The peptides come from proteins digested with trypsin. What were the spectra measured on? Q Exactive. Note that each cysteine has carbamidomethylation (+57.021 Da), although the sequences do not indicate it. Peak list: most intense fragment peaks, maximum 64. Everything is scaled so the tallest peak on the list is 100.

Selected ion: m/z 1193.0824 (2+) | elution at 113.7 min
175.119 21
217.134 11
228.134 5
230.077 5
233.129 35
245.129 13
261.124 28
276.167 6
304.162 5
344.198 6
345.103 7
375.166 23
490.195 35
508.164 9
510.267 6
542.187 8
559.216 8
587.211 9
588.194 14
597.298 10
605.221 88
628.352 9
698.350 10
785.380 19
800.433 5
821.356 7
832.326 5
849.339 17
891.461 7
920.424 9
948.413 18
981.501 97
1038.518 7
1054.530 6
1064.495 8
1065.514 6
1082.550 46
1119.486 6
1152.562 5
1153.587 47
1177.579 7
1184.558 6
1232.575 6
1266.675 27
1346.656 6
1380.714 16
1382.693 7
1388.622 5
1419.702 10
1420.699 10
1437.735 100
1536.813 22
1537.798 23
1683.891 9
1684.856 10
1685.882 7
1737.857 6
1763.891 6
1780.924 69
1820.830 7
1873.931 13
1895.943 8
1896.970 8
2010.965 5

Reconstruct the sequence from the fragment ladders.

For precursor m/z 1193.0824 and charge 2+: neutral mass 2384.150 Da.

The y series goes from the C-terminus, and its starting value is water plus a proton (19.018):
y1 175.119: +156.101 = R
y2 276.167: +101.048 = T
y4 510.267: +234.100 = a gap, perhaps A + Y, or F + S, or H + P
y5 597.298: +87.031 = S
y6 698.350: +101.052 = T
y7 785.380: +87.030 = S
y9 981.501: +196.121 = a gap, perhaps P + V
y10 1082.550: +101.049 = T
y11 1153.587: +71.037 = A
y12 1266.675: +113.088 = L/I
y13 1380.714: +114.039 = N
y14 1437.735: +57.021 = G
y15 1536.813: +99.078 = V
y16 1683.891: +147.078 = F
y17 1780.924: +97.033 = P
y18 1895.943: +115.019 = D
y19 2010.965: +115.022 = D
Spacing between the final y ion and MH+: 374.19 = an open gap

b series | from N-terminus | start H+ (1.007):
b2 261.124: +260.117 = a gap, perhaps L/I + M(+15.99), or P + Y
b3 375.166: +114.042 = N
b4 490.195: +115.029 = D
b5 605.221: +115.026 = D
b7 849.339: +244.118 = a gap, perhaps F + P, or L/I + M
b8 948.413: +99.074 = V
b10 1119.486: +171.073 = a gap, perhaps G + N
b11 1232.575: +113.089 = L/I

Result: (260.117 Da)NDDPFVGNLAT(196.121 Da)STS(234.100 Da)TR, incomplete where a mass is shown. I and L are not distinguished.

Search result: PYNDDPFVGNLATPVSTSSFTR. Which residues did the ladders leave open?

PY weighs 260.116, for the gap of 260.117.
PV weighs 196.121, for the gap of 196.121.
SF weighs 234.100, for the gap of 234.100.
The whole peptide comes to 2384.128 Da, against 2384.150 measured.

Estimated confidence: 99%
Ions assigned: 175.119 -> y1 +R, 276.167 -> y2 +T, 510.267 -> y4 +SF, 597.298 -> y5 +S, 698.350 -> y6 +T, 785.380 -> y7 +S, 981.501 -> y9 +PV, 1082.550 -> y10 +T, 1153.587 -> y11 +A, 1266.675 -> y12 +L, 1380.714 -> y13 +N, 1437.735 -> y14 +G, 1536.813 -> y15 +V, 1683.891 -> y16 +F, 1780.924 -> y17 +P, 1895.943 -> y18 +D, 2010.965 -> y19 +D, 261.124 -> b2 +PY, 375.166 -> b3 +N, 490.195 -> b4 +D, 605.221 -> b5 +D, 849.339 -> b7 +PF, 948.413 -> b8 +V, 1119.486 -> b10 +GN, 1232.575 -> b11 +L, 1065.514 -> y10-NH3, 1420.699 -> y14-NH3, 1763.891 -> y17-NH3, 587.211 -> b5-H2O, 588.194 -> b5-NH3, 832.326 -> b7-NH3, 233.129 -> a2, 1184.558 -> p-NH3^2+, 217.134 -> int PF-CO, 228.134 -> int NL, 230.077 -> int ND, 245.129 -> int PF, 344.198 -> int PFV, 345.103 -> int NDD